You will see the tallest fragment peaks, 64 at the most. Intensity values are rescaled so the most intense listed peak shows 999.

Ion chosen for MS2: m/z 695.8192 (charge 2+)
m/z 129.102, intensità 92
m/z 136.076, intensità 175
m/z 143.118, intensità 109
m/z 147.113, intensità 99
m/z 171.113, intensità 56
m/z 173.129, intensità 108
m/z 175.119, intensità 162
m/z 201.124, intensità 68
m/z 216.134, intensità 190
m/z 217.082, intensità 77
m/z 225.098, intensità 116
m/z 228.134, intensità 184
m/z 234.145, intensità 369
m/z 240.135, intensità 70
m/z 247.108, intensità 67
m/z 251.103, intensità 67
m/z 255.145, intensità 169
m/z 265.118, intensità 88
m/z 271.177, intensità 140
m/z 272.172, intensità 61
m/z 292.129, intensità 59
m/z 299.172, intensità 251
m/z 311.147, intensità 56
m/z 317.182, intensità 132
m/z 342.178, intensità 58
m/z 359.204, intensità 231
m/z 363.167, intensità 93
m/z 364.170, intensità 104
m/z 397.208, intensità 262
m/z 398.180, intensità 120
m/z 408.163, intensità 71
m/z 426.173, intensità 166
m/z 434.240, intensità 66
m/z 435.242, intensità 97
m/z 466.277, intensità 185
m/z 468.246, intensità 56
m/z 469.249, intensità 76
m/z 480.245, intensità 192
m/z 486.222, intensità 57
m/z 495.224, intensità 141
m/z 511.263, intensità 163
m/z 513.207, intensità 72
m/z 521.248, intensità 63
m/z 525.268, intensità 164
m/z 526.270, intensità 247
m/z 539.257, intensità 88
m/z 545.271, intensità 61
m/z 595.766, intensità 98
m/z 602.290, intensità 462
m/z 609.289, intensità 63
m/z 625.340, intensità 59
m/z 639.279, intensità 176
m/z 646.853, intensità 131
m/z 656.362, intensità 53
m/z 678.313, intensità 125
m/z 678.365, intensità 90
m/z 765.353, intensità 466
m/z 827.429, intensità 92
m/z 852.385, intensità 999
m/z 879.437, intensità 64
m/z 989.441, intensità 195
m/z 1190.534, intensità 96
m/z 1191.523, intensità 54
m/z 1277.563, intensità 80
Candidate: LSGGSHSYGGESPR (secure, 99%)
Modifications: none; Formula: C57H87N19O22; Mass error: -2.5 ppm; Explained intensity: 48%; Backbone bonds with an ion: 10 of 13; Protein: Rap guanine nucleotide exchange factor 1 (RAPGEF1, Q13905); Species: Homo sapiens; Neutral mass: 1389.624 Da
Marked peaks: 136.076 is imm Y; 173.129 is a2; 175.119 is y1; 201.124 is b2; 217.082 is internal ES; 225.098 is internal SH; 240.135 is b3-18; 251.103 is internal SY; 255.145 is y2-17; 272.172 is y2; 342.178 is y3-17; 359.204 is y3; 486.222 is y9-18^2; 495.224 is y9^2; 511.263 is a6; 521.248 is b6-18; 539.257 is b6; 545.271 is y5; 595.766 is y12^2; 602.290 is y6; 639.279 is y13^2; 765.353 is y7; 852.385 is y8; 989.441 is y9; 1277.563 is y13

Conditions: The origin of the sample is Homo sapiens. Conditions of this sample: clinical group: histologically normal; time: fetal; material: brain; extract: basic reversed-phase peptide fractionation; method: basic reversed-phase fractionation, LTQ Orbitrap Elite; fraction: 09. Digestion protease: trypsin. Method used for fragmentation: HCD.